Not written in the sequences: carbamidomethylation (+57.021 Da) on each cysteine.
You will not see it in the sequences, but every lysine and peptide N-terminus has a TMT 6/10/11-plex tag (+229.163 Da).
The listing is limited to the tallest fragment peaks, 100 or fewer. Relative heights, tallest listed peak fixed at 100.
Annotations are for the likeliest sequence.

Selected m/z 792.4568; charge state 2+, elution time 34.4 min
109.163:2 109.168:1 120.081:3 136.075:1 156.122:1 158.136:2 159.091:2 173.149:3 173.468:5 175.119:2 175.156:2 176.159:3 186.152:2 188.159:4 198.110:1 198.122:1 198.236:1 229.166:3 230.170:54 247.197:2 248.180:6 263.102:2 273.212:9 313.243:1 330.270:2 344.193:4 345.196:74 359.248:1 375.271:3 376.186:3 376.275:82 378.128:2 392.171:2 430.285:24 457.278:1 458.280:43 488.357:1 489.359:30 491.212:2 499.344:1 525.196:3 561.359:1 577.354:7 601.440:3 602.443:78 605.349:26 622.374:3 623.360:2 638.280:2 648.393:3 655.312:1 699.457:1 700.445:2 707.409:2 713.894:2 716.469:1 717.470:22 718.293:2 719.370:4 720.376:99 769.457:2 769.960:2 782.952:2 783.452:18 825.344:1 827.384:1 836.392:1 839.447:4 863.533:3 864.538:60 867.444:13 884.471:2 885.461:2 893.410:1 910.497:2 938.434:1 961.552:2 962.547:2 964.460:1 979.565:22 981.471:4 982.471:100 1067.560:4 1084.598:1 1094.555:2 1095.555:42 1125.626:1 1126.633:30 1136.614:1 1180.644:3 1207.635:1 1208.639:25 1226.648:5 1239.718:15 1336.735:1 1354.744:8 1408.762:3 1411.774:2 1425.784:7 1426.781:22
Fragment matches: imm F at 120.081 | cleaved tag at 230.170 | internal FD at 263.102 | b(1) at 345.196 | y(1)-17 at 359.248 | internal IFD at 376.186 | y(1) at 376.275 | internal DFD at 378.128 | a(2) at 430.285 | b(2) at 458.280 | y(2) at 489.359 | internal DFDL at 491.212 | internal FDFD at 525.196 | a(3) at 577.354 | y(3) at 602.443 | b(3) at 605.349 | y(4)-18 at 699.457 | y(4)-17 at 700.445 | y(4) at 717.470 | b(4) at 720.376 | p-18^2 at 783.452 | a(5) at 839.447 | y(5) at 864.538 | b(5) at 867.444 | y(6)-18 at 961.552 | y(6)-17 at 962.547 | b(6)-18 at 964.460 | y(6) at 979.565 | b(6) at 982.471 | a(7) at 1067.560 | b(7) at 1095.555 | y(7) at 1126.633 | a(8) at 1180.644 | b(8) at 1208.639 | y(8) at 1239.718
Likeliest peptide: DIFDFDLIK (confidence 0.99)
Mods: only the fixed ones
Elemental formula: C70[13C]8H120N12[15N]2O20
Calculated mass: 1582.9012 Da
Matched intensity: 84%
Backbone bonds with an ion: 8 of 8
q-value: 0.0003
Protein match: Phosphoglucomutase (CTHT_0010310, G0S0K2)
Protein positions: 192-200
Organism: Chaetomium thermophilum

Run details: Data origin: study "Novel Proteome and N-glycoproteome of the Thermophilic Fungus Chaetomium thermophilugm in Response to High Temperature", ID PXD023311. Source species: Thermochaetoides thermophila. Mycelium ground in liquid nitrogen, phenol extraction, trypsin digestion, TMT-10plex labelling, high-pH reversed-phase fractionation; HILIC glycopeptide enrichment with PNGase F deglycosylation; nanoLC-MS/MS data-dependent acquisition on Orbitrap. Recorded for this sample: strain: CGMCC 3.17990; material: mycelium; medium: CCM medium; time: 3 days growth; temperature: 30, 50 and 55 °C mixed in one TMT set; fraction: 1. Enzymatic digestion was performed using trypsin. Recorded with HCD fragmentation (instrument: Q Exactive Plus).